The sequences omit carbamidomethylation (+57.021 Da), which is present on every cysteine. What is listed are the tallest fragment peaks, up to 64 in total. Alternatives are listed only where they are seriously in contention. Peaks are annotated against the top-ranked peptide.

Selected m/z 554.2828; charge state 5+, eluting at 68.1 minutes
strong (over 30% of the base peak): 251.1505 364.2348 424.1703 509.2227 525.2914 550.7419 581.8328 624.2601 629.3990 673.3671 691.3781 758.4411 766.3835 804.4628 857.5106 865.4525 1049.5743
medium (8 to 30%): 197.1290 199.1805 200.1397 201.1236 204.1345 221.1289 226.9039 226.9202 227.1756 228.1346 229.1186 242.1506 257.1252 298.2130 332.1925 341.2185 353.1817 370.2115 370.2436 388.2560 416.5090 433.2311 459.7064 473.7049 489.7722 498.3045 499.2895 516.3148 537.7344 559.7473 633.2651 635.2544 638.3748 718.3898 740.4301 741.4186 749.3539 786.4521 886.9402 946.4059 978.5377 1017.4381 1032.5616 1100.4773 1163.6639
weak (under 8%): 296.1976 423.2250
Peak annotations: 550.7419 b11-18(2+) | 865.4525 y7 | 766.3835 y6 | 525.2914 y9(2+) | 624.2601 b12-18(2+) | 1049.5743 y9 | 581.8328 y10(2+) | 509.2227 b10(2+) | 424.1703 b8(2+) | 978.5377 y8 | 559.7473 b11(2+) | 473.7049 b9(2+) | 635.2544 b6 | 633.2651 b12(2+) | 489.7722 y8(2+) | 228.1346 int. LN | 200.1397 int. LN-28 | 298.2130 int. ILA | 199.1805 int. IL-28 | 433.2311 y7(2+) | 332.1925 y3 | 341.2185 int. LNI | 204.1345 y2 | 227.1756 int. IL | 946.4059 b9 | 1017.4381 b10 | 1100.4773 b11-18 | 638.3748 y11(2+) | 749.3539 y6-17
Proposed sequence: TSGHDHPDVATM[Oxidation]LNILALVYRDQGK, 99%
Molecular formula: C119H191N35O39S
Monoisotopic mass: 2766.3759 Da
Error: +0.6 ppm
Explained intensity: 50%
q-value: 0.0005
Order not shown by the fragments: T1-H6, P7-D8, L13-N14, Y20-D22, G24-K25

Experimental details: The biological material was derived from Doryteuthis pealeii. Digestion: trypsin. Spectra from Orbitrap Exploris 480, fragmentation method HCD.